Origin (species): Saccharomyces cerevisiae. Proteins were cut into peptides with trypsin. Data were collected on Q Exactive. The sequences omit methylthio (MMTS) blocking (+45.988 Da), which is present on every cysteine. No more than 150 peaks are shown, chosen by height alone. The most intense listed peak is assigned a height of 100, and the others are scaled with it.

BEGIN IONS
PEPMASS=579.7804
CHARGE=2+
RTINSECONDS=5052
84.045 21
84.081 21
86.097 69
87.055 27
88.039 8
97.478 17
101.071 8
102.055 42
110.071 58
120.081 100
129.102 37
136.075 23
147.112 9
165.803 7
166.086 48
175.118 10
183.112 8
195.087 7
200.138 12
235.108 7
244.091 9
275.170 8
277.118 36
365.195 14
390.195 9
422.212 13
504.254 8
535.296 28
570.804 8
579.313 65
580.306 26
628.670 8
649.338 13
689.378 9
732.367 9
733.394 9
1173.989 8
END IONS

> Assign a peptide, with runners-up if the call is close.
NLHGINTNEF - 0.99

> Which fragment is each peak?
imm. F 120.08; imm. L/I 86.10; imm. H 110.07; y1 166.09; imm. E 102.06; y2-H2O 277.12; b5 535.30; a1 87.06; imm. E-H2O 84.05; b3 365.20; b4 422.21; b6 649.34; a2 200.14; NE internal 244.09; HG internal 195.09

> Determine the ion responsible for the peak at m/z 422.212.
m/z 422.212 corresponds to b4, i.e. the first 4 residues (NLHG), charge 1+.

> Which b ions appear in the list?
b3, b4, b5 and b6.

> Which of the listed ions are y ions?
y1.

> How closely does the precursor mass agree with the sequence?
theoretical_mz=579.7805; error=-0.2 ppm.